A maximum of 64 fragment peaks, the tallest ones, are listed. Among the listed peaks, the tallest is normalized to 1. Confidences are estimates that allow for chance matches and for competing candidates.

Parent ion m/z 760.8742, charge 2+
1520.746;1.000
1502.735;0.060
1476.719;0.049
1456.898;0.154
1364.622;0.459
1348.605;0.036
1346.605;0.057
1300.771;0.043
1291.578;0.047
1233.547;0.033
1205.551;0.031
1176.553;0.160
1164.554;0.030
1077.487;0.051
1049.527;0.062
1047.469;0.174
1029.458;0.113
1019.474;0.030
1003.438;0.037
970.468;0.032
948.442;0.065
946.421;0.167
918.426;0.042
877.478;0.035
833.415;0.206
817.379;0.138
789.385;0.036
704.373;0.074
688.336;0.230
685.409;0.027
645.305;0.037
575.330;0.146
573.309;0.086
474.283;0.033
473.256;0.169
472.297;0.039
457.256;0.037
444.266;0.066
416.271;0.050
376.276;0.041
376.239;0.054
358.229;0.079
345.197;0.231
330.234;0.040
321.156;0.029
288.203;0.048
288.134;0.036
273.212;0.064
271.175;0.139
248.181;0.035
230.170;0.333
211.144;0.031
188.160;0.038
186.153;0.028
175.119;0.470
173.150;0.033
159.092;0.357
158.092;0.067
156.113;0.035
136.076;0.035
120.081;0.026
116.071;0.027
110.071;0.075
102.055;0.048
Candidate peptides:
* [+229.1629]-DVEDEETWIR | 99%
Modified residues: a TMT 6/10/11-plex tag on the N-terminus
Formula: C63[13C]4H102N15[15N]O24
Calculated monoisotopic mass: 1519.7357 Da
Precursor mass error: -1.2 ppm
Explained intensity: 70%
Backbone bonds with an ion: 9 of 9
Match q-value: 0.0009
Annotated peaks:
* 102.06 = imm(E)
* 158.09 = y_1-NH3
* 159.09 = imm(W)
* 175.12 = y_1
* 230.17 = cleaved tag
* 271.18 = y_2-NH3
* 288.13 = TW internal
* 288.20 = y_2
* 345.20 = b_1
* 416.27 = a_2
* 444.27 = b_2
* 457.26 = y_3-NH3
* 474.28 = y_3
* 573.31 = b_3
* 575.33 = y_4
* 688.34 = b_4
* 704.37 = y_5
* 789.39 = a_5
* 817.38 = b_5
* 833.42 = y_6
* 918.43 = a_6
* 946.42 = b_6
* 948.44 = y_7
* 1019.47 = a_7
* 1029.46 = b_7-H2O
* 1047.47 = b_7
* 1077.49 = y_8
* 1176.55 = y_9
* 1205.55 = a_8
* 1233.55 = b_8
* 1520.75 = precursor

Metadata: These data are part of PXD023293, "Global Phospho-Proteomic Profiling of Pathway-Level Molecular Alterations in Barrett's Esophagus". The sample under study is from Homo sapiens. Digestion: trypsin. Data were collected on Q Exactive HF-X. Multiply charged fragments may be listed at their singly charged m/z, since the data were charge-deconvoluted.